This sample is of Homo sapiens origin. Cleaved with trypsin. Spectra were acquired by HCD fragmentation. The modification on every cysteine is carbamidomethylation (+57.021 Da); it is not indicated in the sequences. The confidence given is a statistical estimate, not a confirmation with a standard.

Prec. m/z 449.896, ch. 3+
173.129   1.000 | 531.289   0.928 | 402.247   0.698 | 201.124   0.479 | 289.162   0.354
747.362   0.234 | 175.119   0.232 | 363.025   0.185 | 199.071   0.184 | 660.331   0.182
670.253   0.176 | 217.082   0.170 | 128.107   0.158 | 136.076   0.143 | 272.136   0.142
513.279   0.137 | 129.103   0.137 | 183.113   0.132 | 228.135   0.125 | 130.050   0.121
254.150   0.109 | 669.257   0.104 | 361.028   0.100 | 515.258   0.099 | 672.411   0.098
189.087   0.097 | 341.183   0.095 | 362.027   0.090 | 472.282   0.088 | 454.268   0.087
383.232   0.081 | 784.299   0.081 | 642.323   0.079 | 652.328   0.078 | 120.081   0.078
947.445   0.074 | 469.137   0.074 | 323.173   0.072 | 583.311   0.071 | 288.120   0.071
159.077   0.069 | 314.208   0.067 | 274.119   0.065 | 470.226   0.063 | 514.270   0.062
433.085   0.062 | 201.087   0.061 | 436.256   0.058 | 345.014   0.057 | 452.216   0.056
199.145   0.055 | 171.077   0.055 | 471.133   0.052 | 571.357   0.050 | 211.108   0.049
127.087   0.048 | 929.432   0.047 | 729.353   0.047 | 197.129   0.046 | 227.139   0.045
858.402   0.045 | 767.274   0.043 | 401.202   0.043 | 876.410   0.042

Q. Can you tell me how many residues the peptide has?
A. Residue count: 12.

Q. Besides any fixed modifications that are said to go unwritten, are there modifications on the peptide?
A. No, none.

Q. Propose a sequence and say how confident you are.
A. TVLSAESEELNR
Confidence in the match: very strong, 99%

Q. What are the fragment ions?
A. 173.129 = a2, 531.289 = y4, 402.247 = y3, 201.124 = b2, 289.162 = y2, 747.362 = y6, 175.119 = y1, 199.071 = int ES-H2O, 660.331 = y5, 217.082 = int ES, 272.136 = y2-NH3, 513.279 = y4-H2O, 183.113 = b2-H2O, 228.135 = int LN, 189.087 = int ES-CO, 472.282 = b5, 454.268 = b5-H2O, 383.232 = b4-H2O, 642.323 = y5-H2O, 947.445 = y8, 583.311 = b6-H2O, 288.120 = int SAE, 159.077 = int SA, 314.208 = b3, 201.087 = int AE, 929.432 = y8-H2O, 729.353 = y6-H2O, 858.402 = y7-H2O, 401.202 = int LSAE, 876.410 = y7

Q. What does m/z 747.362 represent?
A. m/z 747.362 is labelled y6, which refers to the last 6 residues (SEELNR), charge 1+.

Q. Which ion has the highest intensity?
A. m/z: 173.129 | Ion: a2 | Description: the first 2 residues (TV), charge 1+, minus CO